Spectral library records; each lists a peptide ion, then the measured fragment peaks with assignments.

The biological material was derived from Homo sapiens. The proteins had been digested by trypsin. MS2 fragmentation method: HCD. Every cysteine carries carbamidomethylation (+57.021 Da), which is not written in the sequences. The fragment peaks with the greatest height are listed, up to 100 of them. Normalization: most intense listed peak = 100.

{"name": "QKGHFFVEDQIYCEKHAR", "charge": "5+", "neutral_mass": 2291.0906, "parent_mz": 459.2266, "peaks": [[101.071, 13, "a1"], [102.055, 15, "imm E"], [104.053, 17], [110.072, 13, "imm H"], [112.087, 5, "imm R-NH3"], [115.087, 6], [119.049, 4], [120.081, 47, "b2-H2O(2+)"], [127.087, 5], [129.066, 7], [129.103, 74], [130.050, 5], [130.087, 7], [133.043, 8, "imm C(cam)"], [136.076, 100, "imm Y"], [143.118, 6], [147.113, 10], [157.134, 14], [159.092, 4], [171.113, 4], [173.129, 13], [175.119, 31, "y1"], [181.097, 10], [185.129, 5], [193.098, 4], [197.129, 9], [199.181, 5], [200.140, 4], [201.124, 8, "internal-VE-CO"], [215.139, 4], [217.137, 6], [221.092, 10], [226.119, 6], [227.066, 5], [229.119, 4, "internal-VE"], [240.134, 9, "b2-NH3"], [244.093, 4, "internal-DQ"], [246.156, 9, "y2"], [249.160, 4], [304.177, 6], [324.102, 6, "internal-YC"], [350.682, 6], [358.188, 5], [364.188, 4, "b6-H2O(2+)"], [366.701, 11], [371.861, 7], [379.219, 8], [383.216, 16, "y3"], [392.183, 4, "y6-NH3(2+)"], [400.216, 9], [400.696, 31, "y6(2+)"], [413.722, 8, "b7-H2O(2+)"], [416.878, 5], [417.206, 9], [427.260, 10], [439.588, 5], [441.830, 4], [450.249, 4], [451.244, 8, "b4"], [453.591, 4], [453.926, 6], [454.234, 8], [454.482, 5], [482.228, 86, "y7(2+)"], [487.248, 6, "b8(2+)"], [489.302, 8], [506.776, 4], [508.761, 5], [511.312, 9, "y4"], [523.781, 4], [535.757, 9, "b9-H2O(2+)"], [538.770, 17, "y8(2+)"], [544.764, 11, "b9(2+)"], [553.271, 7], [555.337, 4], [557.289, 6], [559.609, 5], [565.346, 4], [580.313, 4], [582.233, 7], [583.233, 11], [587.814, 5], [588.318, 7], [589.333, 6], [591.277, 5], [594.283, 6, "y9-NH3(2+)"], [599.786, 4, "b10-H2O(2+)"], [600.286, 5, "b10-H2O(2+)+i"], [608.792, 6, "b10(2+)"], [640.354, 13, "y5"], [695.320, 6], [696.319, 10], [715.365, 8], [727.370, 4, "b6-H2O"], [728.355, 5, "b6-NH3"], [732.392, 5], [752.341, 5], [753.340, 21], [800.382, 7, "y6"], [827.424, 5, "b7-NH3"]]}
Confidence in the match: 99%

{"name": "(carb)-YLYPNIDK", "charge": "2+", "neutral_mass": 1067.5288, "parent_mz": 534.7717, "peaks": [[101.071, 1], [104.053, 2], [110.071, 18], [115.087, 2], [116.071, 1], [119.049, 2], [120.081, 15], [129.066, 1], [129.102, 19, "y1-H2O"], [130.065, 1], [130.086, 13, "y1-NH3"], [136.076, 100, "imm Y"], [143.118, 1], [147.113, 25, "y1"], [157.108, 1], [158.092, 4], [163.086, 4], [166.061, 3], [166.807, 2], [167.081, 1], [171.112, 1], [173.093, 1], [175.119, 16], [179.081, 62, "a1"], [184.108, 2, "internal-PN-CO"], [190.097, 2], [191.082, 3], [200.139, 3, "internal-NI-CO"], [201.123, 2], [203.118, 2], [207.076, 33, "b1"], [209.140, 4], [212.103, 33, "internal-PN"], [214.119, 4], [223.155, 2], [226.119, 1], [228.134, 2, "internal-NI"], [233.128, 3, "internal-YP-CO"], [237.134, 5], [244.166, 5], [249.160, 17, "internal-LY-CO"], [251.150, 4], [255.109, 1], [260.197, 10], [261.123, 3, "internal-YP"], [262.140, 11, "y2"], [271.178, 2], [275.139, 2], [276.133, 2], [277.128, 2], [277.154, 7, "internal-LY"], [280.165, 2], [286.140, 3], [288.204, 1], [294.156, 9], [297.191, 3], [305.161, 8], [320.160, 5, "b2"], [325.187, 12, "internal-PNI"], [333.193, 1], [343.161, 3, "internal-NID"], [348.169, 1], [350.219, 1], [375.167, 7, "internal-YPN"], [375.223, 12, "y3"], [393.225, 1], [415.182, 1], [418.243, 1], [423.187, 2], [429.087, 1], [440.214, 11, "internal-PNID"], [447.231, 2], [458.225, 2], [460.254, 3], [472.240, 4, "y4-NH3"], [475.264, 1], [488.249, 3, "internal-LYPN"], [489.267, 8, "y4"], [492.293, 13], [500.230, 1], [514.249, 2], [518.272, 6], [546.301, 2], [568.309, 2, "y5-H2O"], [569.293, 3, "y5-NH3"], [579.280, 1], [586.319, 41, "y5"], [603.279, 4], [651.310, 4], [674.370, 2], [675.340, 2], [731.369, 2, "y6-H2O"], [732.353, 1, "y6-NH3"], [746.379, 2], [749.383, 21, "y6"], [764.388, 2], [773.441, 2], [807.408, 2, "b6"], [862.466, 3, "y7"], [877.417, 2]]}
Confidence in the match: 99%

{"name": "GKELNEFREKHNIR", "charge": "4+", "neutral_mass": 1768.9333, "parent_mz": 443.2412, "peaks": [[102.055, 6, "imm E"], [110.071, 8, "imm H"], [120.081, 2, "imm F"], [129.066, 1], [129.102, 100], [139.086, 3], [141.066, 1], [141.102, 7], [168.113, 1, "b2-H2O"], [169.097, 8, "b2-NH3"], [175.119, 8, "y1"], [186.123, 17, "b2"], [195.113, 1], [197.128, 8], [200.139, 2, "internal-LN-CO"], [215.139, 18, "internal-EL-CO"], [225.123, 3, "internal-EL-H2O"], [228.134, 2, "internal-LN"], [231.124, 4], [240.134, 1], [243.133, 2, "internal-EL"], [244.092, 2, "internal-NE"], [270.156, 21, "y4(2+)"], [286.139, 1], [288.202, 4, "y2"], [297.155, 3, "b3-H2O"], [315.166, 4, "b3"], [334.203, 3, "y5(2+)"], [339.166, 2], [340.685, 2], [361.533, 1], [367.208, 11, "y8(3+)"], [385.219, 2, "y3-NH3"], [402.245, 14, "y3"], [424.728, 5], [424.979, 4], [428.985, 3, "y13(4+)"], [429.235, 3, "y13(4+)+i"], [430.224, 2], [430.475, 1], [434.481, 2], [434.731, 2], [438.738, 3, "parent-H2O(4+)"], [438.985, 5, "parent-NH3(4+)"], [439.235, 4, "parent-NH3(4+)+i"], [448.236, 4, "y10(3+)"], [450.901, 1], [476.775, 2, "y7(2+)"], [480.257, 2], [485.931, 8, "y11(3+)"], [516.939, 1], [517.268, 5], [522.942, 21], [528.945, 8, "y12(3+)"], [539.304, 6, "y4"], [541.796, 1, "y8-NH3(2+)"], [550.309, 6, "y8(2+)"], [561.315, 1, "internal-FREK"], [574.284, 1], [583.289, 2], [609.336, 2], [614.830, 5, "y9(2+)"], [663.339, 2, "y10-NH3(2+)"], [671.851, 16, "y10(2+)"], [677.337, 2], [728.394, 2, "y11(2+)"]]}
Confidence in the match: 99%